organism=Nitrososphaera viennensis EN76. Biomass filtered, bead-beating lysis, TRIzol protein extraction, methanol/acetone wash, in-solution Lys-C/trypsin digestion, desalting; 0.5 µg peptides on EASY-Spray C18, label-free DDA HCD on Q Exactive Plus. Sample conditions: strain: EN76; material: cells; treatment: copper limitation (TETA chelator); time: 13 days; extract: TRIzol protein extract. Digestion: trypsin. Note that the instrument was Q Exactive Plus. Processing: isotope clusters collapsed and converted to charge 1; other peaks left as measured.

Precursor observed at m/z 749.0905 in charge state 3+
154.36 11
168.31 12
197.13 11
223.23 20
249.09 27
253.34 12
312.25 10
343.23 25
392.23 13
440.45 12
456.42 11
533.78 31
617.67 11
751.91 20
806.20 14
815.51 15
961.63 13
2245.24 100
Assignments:
815.51 → y7
392.23 → b6^2
533.78 → b9^2
Proposed peptide: LLRREDAPDNLHAVIFLPR 60%; else none of these 40%
Measured neutral mass: 2244.250 Da